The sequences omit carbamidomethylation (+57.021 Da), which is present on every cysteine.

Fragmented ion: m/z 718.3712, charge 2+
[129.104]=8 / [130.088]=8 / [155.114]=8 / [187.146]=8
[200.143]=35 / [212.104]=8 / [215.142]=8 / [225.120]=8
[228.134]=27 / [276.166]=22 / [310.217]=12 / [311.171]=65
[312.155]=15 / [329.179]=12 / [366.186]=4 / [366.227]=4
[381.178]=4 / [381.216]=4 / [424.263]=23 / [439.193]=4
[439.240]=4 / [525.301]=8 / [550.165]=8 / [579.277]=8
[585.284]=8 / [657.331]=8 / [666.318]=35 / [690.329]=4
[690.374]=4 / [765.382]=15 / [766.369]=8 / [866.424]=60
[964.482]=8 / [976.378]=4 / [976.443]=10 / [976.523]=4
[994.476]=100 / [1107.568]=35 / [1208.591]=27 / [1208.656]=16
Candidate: NLTIQTVSSSETR
Est. probability: 0.99
Modifications: none; Intensity explained: 73%; Cleavages seen: 8 of 12; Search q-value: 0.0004; Protein match: phosphomevalonate kinase (LOC101505793, A0A1S2YC49); Protein's organism: Cicer arietinum; Measured neutral mass: 1434.728 Da
Interpreted peaks: {"994.476": "y9", "311.171": "b3-H2O", "866.424": "y8", "200.143": "a2", "666.318": "y6", "1107.568": "y10", "228.134": "b2", "1208.591": "y11", "424.263": "b4-H2O", "276.166": "y2", "312.155": "b3-NH3", "765.382": "y7", "329.179": "b3", "579.277": "y5"}

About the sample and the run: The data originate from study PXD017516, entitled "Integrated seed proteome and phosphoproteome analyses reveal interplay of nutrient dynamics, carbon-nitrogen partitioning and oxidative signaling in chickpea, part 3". The sample originates from Cicer arietinum. Protein cleavage by trypsin. Source instrument: TripleTOF 6600.